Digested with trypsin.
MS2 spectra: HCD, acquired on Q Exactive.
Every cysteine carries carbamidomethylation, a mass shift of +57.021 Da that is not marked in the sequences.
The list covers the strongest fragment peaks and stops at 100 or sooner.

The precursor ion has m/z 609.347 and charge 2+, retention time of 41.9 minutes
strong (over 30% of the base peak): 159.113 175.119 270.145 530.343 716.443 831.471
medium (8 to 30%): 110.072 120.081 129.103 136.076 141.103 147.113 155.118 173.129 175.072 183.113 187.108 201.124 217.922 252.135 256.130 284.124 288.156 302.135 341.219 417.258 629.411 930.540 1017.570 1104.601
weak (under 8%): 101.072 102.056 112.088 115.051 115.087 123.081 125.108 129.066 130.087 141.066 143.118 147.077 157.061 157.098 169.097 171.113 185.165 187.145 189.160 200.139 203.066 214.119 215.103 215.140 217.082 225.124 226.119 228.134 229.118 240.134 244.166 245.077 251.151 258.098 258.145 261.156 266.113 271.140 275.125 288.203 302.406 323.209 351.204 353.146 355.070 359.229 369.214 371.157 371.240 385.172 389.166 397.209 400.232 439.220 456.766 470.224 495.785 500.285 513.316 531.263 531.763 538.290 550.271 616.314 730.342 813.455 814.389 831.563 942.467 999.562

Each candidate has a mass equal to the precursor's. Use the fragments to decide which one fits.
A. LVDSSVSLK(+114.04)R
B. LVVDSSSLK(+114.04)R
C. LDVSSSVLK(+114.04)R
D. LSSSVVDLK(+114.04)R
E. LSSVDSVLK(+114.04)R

E. The b and y ion matches total 5 for A, 4 for B, 7 for C, 8 for D and 11 for E.

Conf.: 0.99
Marked peaks:
112.088: immonium R-NH3
147.077: internal SS-CO
157.061: internal SS-H2O
159.113: internal SV-CO
169.097: internal SV-H2O
173.129: a2
175.072: internal SS
175.119: y1
183.113: b2-H2O
187.108: internal SV
201.124: b2
203.066: internal DS
215.103: internal VD
270.145: b3-H2O
284.124: internal SVD-H2O
288.156: b3
302.135: internal SVD
369.214: b4-H2O
389.166: internal SSVD
400.232: y2-NH3
417.258: y2
456.766: y7-H2O++
500.285: y8-H2O++
513.316: y3-NH3
530.343: y3
629.411: y4
716.443: y5
813.455: y6-H2O
831.471: y6
930.540: y7
999.562: y8-H2O
1017.570: y8
1104.601: y9